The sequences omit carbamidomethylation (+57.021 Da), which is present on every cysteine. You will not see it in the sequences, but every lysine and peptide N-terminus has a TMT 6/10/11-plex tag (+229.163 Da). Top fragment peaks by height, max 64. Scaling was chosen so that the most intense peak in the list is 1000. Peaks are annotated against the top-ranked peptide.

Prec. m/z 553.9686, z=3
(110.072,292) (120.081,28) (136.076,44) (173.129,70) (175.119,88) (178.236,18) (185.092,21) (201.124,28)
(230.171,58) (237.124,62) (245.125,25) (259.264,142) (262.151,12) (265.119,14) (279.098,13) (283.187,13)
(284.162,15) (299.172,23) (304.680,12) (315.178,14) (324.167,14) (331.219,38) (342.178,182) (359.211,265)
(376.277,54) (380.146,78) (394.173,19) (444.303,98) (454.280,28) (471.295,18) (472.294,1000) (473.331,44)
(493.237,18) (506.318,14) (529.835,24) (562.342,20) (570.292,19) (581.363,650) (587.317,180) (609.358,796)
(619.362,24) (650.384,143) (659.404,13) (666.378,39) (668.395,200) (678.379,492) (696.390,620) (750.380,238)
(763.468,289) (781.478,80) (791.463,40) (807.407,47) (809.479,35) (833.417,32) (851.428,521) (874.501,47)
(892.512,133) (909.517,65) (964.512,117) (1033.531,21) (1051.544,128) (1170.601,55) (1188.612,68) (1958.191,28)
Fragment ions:
m/z 110.072: imm(H)
m/z 136.076: imm(Y)
m/z 173.129: int. SI-CO
m/z 175.119: y1
m/z 185.092: int. PS
m/z 201.124: int. SI
m/z 230.171: whole tag
m/z 237.124: int. TY-CO
m/z 245.125: y2-NH3
m/z 262.151: y2
m/z 265.119: int. TY
m/z 279.098: int. YD
m/z 331.219: a1
m/z 342.178: y3-NH3
m/z 359.211: b1
m/z 380.146: int. TYD
m/z 444.303: a2
m/z 454.280: y4-H2O
m/z 472.294: b2
m/z 570.292: y5-NH3
m/z 581.363: a3
m/z 587.317: y5
m/z 609.358: b3
m/z 668.395: a4
m/z 678.379: b4-H2O
m/z 696.390: b4
m/z 750.380: y6
m/z 781.478: a5
m/z 791.463: b5-H2O
m/z 809.479: b5
m/z 833.417: y7-H2O
m/z 851.428: y7
m/z 892.512: b6-H2O
m/z 964.512: y8
m/z 1033.531: y9-H2O
m/z 1051.544: y9
m/z 1170.601: b8-H2O
m/z 1188.612: b8
Assignment: ELHSITYDLPSR, probability 99%
PTMs: only the fixed ones
Molecular formula: C71[13C]4H119N18[15N]O23
Theoretical neutral mass: 1658.8831 Da
Error: +0.5 ppm
Bond coverage: 10 of 11
Protein's organism: Bacillus subtilis

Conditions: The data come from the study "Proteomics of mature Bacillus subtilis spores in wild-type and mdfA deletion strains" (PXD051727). The material is from Bacillus subtilis PY79. Experimental condition: strain: PY79; material: mature spores; extract: high pH reversed-phase peptide fraction; fraction: 3. Enzymatic digestion was performed using trypsin. The experiment used Orbitrap Fusion as its mass spectrometer.